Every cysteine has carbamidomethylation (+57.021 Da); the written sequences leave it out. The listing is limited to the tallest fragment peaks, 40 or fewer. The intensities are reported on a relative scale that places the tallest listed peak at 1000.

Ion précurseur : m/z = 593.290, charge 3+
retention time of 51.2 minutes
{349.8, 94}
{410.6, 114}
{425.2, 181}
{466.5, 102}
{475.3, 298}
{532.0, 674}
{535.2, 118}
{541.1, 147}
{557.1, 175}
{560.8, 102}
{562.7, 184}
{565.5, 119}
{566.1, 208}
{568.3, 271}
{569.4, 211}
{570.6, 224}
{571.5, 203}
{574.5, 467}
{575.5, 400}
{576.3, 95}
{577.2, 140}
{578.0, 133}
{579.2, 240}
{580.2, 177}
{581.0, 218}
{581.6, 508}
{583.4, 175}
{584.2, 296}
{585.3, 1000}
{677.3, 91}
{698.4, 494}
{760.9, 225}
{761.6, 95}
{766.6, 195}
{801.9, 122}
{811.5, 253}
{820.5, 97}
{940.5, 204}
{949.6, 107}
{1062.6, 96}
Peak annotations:
y3 +SYR	425.2
y4 +C	585.3
y5 +I	698.4
y5 2+	349.8
y6 +L	811.5
y7 +E	940.5
y12 2+	760.9
b9 2+	541.1
b11 2+ +IC	677.3
b7-H2O	820.5
b9-H2O	1062.6
b9-H2O 2+	532.0
a5	583.4
Call: EKSEHQVELICSYR - 0.99
Mods: only the fixed ones | Formula: C75H120N22O26S | Theoretical neutral mass: 1776.8465 Da | Source protein: Protein BMH1 (BMH1, P29311) | Position in protein: 75-88 | Observed mass: 1776.848 Da | Stretches of unproven order: E1-K2, S3-V7, S12-R14

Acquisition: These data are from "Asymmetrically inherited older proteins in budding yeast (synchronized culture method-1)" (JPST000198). The sample is from Saccharomyces cerevisiae. Sample details: material: mother cells; treatment: alpha-factor synchronization; time: one cell cycle after G1 release; fraction: fraction 9. Peptides were generated by digestion with trypsin. The instrument used was LTQ Orbitrap. Fragment m/z values are accurate only to about 0.5.